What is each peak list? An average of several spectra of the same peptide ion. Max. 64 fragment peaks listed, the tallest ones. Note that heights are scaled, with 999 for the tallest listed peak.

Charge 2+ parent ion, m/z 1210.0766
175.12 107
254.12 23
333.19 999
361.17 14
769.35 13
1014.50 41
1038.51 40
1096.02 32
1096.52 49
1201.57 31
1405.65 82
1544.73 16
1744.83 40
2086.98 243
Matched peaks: y1 at 175.12; y3 at 333.19; y7 at 769.35; y13 at 1405.65; y18(2+) at 1038.51; y19(2+) at 1096.02; b8 at 1014.50; b18 at 2086.98; y14-NH3 at 1544.73; y16-NH3 at 1744.83; p-NH3(2+) at 1201.57; y19(2+) M+1 at 1096.52
Best candidate: LDDQWTVRPGMLTHFSSN(+0.98)GTR
P(correct): 0.90
Chemical formula: C104H159N31O34S; Intensity explained: 98%; Cleavages seen: 6 of 20; Source protein: N-acetylneuraminic acid outer membrane channel protein NanC (nanC, P69856); Residues: 88-108; Organism: Escherichia coli

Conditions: Species: Escherichia coli. These are HCD spectra.